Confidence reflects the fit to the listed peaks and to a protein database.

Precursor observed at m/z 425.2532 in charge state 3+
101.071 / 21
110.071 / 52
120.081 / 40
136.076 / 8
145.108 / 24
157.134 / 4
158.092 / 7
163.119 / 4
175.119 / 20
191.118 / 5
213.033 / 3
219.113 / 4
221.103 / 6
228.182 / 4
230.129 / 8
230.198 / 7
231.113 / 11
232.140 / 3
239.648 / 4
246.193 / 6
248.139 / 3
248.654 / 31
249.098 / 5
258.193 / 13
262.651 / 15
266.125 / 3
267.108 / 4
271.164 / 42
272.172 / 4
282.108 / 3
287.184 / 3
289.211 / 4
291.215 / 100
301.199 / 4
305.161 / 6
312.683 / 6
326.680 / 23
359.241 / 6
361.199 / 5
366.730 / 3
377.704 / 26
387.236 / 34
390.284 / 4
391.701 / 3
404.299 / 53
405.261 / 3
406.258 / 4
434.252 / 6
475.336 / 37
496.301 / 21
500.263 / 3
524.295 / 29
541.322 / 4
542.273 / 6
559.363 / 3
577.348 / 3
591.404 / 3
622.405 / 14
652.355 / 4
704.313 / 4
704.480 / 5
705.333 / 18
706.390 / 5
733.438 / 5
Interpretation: [iTRAQ4plex]-LEHQFALK[iTRAQ4plex], very strong
Chemical formula: C54[13C]6H96N14[15N]2O14; Precursor error: -4.4 ppm; Intensity explained: 64%; Backbone bonds with an ion: 7 of 7; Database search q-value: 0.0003; Source protein: Lysosomal alpha-mannosidase (Man2b1, O09159); Position in protein: 918-925; Observed mass: 1272.738 Da; Residues the ladder does not order: none
Fragment assignments:
101.071 / 21 "immonium Q"
110.071 / 52 "immonium H"
120.081 / 40 "immonium F"
136.076 / 8 "none"
145.108 / 24 "tag ion"
157.134 / 4 "none"
158.092 / 7 "none"
163.119 / 4 "none"
175.119 / 20 "none"
191.118 / 5 "int. FA-CO"
213.033 / 3 "none"
219.113 / 4 "int. FA"
221.103 / 6 "none"
228.182 / 4 "none"
230.129 / 8 "none"
230.198 / 7 "a1"
231.113 / 11 "none"
232.140 / 3 "none"
239.648 / 4 "none"
246.193 / 6 "none"
248.139 / 3 "none"
248.654 / 31 "none"
249.098 / 5 "int. EH-H2O"
258.193 / 13 "b1"
262.651 / 15 "b3²⁺"
266.125 / 3 "int. HQ"
267.108 / 4 "int. EH"
271.164 / 42 "none"
272.172 / 4 "none"
282.108 / 3 "none"
287.184 / 3 "none"
289.211 / 4 "none"
291.215 / 100 "y1"
301.199 / 4 "none"
305.161 / 6 "none"
312.683 / 6 "none"
326.680 / 23 "b4²⁺"
359.241 / 6 "a2"
361.199 / 5 "none"
366.730 / 3 "none"
377.704 / 26 "none"
387.236 / 34 "b2"
390.284 / 4 "none"
391.701 / 3 "b5-NH3²⁺"
404.299 / 53 "y2"
405.261 / 3 "none"
406.258 / 4 "none"
434.252 / 6 "none"
475.336 / 37 "y3"
496.301 / 21 "a3"
500.263 / 3 "none"
524.295 / 29 "b3"
541.322 / 4 "none"
542.273 / 6 "none"
559.363 / 3 "none"
577.348 / 3 "none"
591.404 / 3 "none"
622.405 / 14 "y4"
652.355 / 4 "b4"
704.313 / 4 "none"
704.480 / 5 "none"
705.333 / 18 "none"
706.390 / 5 "none"
733.438 / 5 "y5-NH3"

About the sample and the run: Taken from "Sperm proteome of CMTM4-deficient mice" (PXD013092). The biological source of the sample is Mus musculus. Conditions of this sample: material: sperm; itraq mix: Cmtm4 knockout and wild type. The peptides come from proteins digested with trypsin. Analysis was carried out on Q Exactive.